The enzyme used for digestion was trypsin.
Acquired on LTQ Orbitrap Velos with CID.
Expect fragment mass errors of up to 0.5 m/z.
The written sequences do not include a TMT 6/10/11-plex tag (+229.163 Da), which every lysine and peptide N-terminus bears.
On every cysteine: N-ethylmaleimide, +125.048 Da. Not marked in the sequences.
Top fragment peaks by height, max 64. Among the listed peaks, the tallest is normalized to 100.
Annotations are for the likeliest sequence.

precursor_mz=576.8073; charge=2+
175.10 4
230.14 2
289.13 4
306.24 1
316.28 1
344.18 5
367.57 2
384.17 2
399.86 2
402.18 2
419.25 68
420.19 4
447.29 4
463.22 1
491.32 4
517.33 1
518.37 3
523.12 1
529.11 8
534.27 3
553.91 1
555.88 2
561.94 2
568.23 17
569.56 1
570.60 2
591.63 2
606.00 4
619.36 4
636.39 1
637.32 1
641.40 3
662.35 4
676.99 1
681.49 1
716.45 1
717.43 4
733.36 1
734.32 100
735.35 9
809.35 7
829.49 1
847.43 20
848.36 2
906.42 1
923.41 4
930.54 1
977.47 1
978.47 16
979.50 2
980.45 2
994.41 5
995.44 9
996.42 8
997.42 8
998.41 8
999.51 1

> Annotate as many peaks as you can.
734.32,b4
419.25,y3
847.43,b5
978.47,b6
735.35,b4 iso1
809.35,y6
344.18,b1
619.36,b3
175.10,y1
289.13,y2-NH3
662.35,y5
420.19,y3 iso1
491.32,b2
717.43,b4-NH3
534.27,y4
979.50,b6 iso1
848.36,b5 iso1

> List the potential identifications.
NFQDIMR
Match probability: 0.99
Other possibilities: none close

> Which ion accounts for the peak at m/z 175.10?
The signal at m/z 175.10 corresponds to y1, namely the last residue (R), charge 1+.